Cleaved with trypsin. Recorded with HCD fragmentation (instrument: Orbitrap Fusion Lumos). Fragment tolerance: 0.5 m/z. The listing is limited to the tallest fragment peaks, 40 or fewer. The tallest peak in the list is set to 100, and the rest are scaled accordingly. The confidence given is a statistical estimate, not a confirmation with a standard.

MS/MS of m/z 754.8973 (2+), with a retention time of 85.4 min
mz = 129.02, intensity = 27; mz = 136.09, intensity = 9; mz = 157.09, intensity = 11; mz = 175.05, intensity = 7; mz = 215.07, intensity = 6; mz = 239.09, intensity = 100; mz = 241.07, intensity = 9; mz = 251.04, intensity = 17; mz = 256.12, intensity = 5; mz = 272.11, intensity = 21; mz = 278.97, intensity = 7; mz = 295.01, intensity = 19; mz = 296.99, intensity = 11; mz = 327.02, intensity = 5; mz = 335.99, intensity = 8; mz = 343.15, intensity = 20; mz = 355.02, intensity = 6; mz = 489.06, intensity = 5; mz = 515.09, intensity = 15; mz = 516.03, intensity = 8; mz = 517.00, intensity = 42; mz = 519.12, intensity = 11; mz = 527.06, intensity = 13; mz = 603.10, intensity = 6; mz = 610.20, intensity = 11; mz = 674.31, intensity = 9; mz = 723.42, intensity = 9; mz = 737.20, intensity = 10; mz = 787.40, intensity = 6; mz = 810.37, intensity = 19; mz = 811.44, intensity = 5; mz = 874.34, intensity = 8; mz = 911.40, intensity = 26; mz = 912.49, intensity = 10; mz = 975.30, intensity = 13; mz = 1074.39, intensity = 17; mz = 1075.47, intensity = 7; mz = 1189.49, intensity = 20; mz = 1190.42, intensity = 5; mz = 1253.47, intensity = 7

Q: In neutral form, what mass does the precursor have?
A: 1507.780 Da, where the mass equals 2 times (m/z − 1.00728).

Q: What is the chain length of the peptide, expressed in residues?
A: Length: 14 residues.

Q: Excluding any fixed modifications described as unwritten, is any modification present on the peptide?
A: Yes. Present: oxidation on M9.

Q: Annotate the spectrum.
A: 129.02 = a2; 136.09 = immonium Y; 157.09 = b2; 175.05 = y1; 239.09 = b3-NH3; 256.12 = b3; 272.11 = y2; 343.15 = y3; 674.31 = y6; 787.40 = y7; 874.34 = y8; 1253.47 = y11

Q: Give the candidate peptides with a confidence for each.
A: GVVDYTSLM[+15.9949]ALAPR 0.99

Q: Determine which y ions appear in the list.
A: y1, y2, y3, y6, y7, y8 and y11.

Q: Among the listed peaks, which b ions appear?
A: b2 and b3.